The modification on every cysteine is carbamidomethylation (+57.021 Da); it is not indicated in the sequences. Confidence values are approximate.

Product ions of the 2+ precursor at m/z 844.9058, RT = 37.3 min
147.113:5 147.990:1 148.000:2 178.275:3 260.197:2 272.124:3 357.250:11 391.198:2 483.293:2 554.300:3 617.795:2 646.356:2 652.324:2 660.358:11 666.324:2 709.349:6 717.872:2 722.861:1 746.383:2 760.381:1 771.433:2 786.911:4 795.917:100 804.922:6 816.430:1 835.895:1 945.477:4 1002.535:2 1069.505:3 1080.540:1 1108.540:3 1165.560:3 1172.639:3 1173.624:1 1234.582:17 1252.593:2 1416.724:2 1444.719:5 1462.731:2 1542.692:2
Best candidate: VGDFGLAREYGS(ph)PLK [99%]
Modified residues: phosphorylation on S12 | Formula: C73H114N19O25P | Theoretical neutral mass: 1687.7971 Da | Cleavages seen: 8 of 14 | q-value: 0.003 | Precursor neutral mass: 1687.797 Da
Assignments: 147.113 = y1; 260.197 = y2; 357.250 = y3; 709.349 = y12 2+; 272.124 = b3; 816.430 = b8; 945.477 = b9; 1108.540 = b10; 1165.560 = b11; 1542.692 = b14; 483.293 = y5-H3PO4; 646.356 = y6-H3PO4; 1002.535 = y9-H3PO4; 1172.639 = y11-H3PO4; 660.358 = y12-H3PO4 2+; 717.872 = y13-H3PO4 2+; 746.383 = y14-H3PO4 2+; 1234.582 = b12-H3PO4; 617.795 = b12-H3PO4 2+; 666.324 = b13-H3PO4 2+; 1444.719 = b14-H3PO4; 722.861 = b14-H3PO4 2+; 1080.540 = a10; 795.917 = precursor-H3PO4 2+; 835.895 = precursor-H2O 2+

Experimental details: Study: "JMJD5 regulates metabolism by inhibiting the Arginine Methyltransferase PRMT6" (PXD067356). The study's record names Homo sapiens and Mus musculus. Conditions of this sample: genotype: JMJD5 wild type. The proteins had been digested by trypsin. These are HCD spectra acquired on Orbitrap Fusion Lumos.